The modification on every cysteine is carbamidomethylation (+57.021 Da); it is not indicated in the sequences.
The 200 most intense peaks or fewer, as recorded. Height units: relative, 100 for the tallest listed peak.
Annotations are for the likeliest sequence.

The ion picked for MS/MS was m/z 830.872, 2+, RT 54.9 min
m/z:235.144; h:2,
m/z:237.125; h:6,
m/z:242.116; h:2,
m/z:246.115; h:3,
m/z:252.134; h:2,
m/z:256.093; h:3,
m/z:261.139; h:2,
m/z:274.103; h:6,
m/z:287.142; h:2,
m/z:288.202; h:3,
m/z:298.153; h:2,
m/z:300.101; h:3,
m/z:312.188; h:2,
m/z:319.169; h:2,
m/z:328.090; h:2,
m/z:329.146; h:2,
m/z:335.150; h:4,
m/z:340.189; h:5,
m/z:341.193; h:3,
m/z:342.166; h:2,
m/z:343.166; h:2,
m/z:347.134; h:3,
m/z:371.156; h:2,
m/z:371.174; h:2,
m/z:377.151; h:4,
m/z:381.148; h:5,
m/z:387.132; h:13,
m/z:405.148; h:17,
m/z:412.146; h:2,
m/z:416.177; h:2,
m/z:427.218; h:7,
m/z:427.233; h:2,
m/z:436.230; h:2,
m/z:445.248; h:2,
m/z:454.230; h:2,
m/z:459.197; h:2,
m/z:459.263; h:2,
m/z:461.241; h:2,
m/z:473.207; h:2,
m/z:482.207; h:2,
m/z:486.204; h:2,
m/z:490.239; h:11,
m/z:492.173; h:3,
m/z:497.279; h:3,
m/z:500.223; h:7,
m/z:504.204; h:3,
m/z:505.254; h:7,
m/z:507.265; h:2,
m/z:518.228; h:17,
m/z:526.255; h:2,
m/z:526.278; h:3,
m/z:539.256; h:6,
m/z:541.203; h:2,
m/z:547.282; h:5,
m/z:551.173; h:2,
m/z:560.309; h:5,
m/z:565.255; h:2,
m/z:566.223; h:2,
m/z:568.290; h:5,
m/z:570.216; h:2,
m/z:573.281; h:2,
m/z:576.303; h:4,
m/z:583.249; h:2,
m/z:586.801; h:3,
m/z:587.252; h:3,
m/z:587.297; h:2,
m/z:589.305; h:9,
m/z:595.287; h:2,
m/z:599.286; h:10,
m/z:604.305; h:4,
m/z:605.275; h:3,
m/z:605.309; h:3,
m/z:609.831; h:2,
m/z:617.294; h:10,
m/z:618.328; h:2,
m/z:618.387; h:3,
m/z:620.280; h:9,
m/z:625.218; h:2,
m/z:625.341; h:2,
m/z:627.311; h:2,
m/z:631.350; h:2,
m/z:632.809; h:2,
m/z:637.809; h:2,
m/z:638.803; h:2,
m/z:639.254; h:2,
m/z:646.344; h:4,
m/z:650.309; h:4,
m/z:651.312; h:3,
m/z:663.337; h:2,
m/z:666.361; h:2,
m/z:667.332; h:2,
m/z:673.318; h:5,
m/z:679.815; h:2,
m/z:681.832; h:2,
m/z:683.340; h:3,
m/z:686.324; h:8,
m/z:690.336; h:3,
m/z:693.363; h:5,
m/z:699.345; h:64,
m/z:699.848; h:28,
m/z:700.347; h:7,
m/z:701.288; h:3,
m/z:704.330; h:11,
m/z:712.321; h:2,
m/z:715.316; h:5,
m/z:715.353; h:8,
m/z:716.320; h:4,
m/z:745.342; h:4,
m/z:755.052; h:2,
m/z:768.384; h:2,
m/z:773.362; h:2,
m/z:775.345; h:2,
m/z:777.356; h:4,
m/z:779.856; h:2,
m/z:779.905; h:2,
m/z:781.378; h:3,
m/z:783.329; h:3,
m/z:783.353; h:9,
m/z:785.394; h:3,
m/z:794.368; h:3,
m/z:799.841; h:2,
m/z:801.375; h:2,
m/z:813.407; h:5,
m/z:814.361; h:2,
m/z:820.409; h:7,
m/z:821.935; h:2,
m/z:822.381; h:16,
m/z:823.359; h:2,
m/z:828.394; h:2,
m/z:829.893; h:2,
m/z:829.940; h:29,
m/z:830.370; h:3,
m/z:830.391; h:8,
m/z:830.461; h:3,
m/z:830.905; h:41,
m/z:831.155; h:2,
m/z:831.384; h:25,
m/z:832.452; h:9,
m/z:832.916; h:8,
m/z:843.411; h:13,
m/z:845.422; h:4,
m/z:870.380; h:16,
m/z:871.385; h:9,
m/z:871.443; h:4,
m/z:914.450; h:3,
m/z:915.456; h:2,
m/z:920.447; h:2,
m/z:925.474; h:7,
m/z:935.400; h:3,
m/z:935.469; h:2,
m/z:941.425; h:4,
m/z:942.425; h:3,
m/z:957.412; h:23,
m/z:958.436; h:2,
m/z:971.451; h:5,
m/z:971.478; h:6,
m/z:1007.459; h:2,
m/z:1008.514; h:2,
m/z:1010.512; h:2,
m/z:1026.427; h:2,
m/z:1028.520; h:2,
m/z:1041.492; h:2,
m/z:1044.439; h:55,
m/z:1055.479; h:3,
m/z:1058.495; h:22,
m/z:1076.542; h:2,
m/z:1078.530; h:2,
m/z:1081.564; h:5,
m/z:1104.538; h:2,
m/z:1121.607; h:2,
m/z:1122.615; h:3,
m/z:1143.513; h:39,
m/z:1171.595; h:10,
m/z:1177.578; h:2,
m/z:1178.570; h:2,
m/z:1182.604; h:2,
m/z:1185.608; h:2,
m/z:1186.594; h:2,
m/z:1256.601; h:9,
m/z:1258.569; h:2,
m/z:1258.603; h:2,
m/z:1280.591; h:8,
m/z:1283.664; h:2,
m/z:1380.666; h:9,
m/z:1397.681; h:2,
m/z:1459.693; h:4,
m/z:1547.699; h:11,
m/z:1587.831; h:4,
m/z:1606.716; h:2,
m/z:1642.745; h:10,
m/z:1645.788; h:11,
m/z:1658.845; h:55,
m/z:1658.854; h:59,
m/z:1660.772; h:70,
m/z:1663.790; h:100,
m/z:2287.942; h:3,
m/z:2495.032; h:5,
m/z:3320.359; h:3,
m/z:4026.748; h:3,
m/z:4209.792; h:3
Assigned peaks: y2 +CR at 335.150; y4 +GL at 505.254; y5 +D at 620.280; y6 +Y at 783.353; y7 +S at 870.380; y8 +S at 957.412; y9 +S at 1044.439; y10 +V at 1143.513; y11 +I at 1256.601; y14(2+) +GTM at 773.362; b3 +DGT at 274.103; b4 +M at 405.148; b5 +I at 518.228; b6 +V at 617.294; b7 +S at 704.330; y9-18 at 1026.427; b3-18 at 256.093; b4-18 at 387.132; b5-18 at 500.223; b6-18 at 599.286; b7-18 at 686.324; a4 at 377.151; a6 at 589.305; internal TMIV at 445.248; y7 iso1 at 871.385
Peptide candidates:
  DGTMIVSSSYDGLCR (prob. 0.99)
PTMs: only the fixed ones; Molecular formula: C67H109N19O26S2; Explained intensity: 22%; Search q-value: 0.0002; Precursor neutral mass: 1659.729 Da

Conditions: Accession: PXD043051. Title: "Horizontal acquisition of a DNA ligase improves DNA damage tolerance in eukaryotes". Sample organism: Adineta vaga. Recorded for this sample: material: whole animal soluble protein extract. Cleaved with trypsin. Data were collected on timsTOF Pro.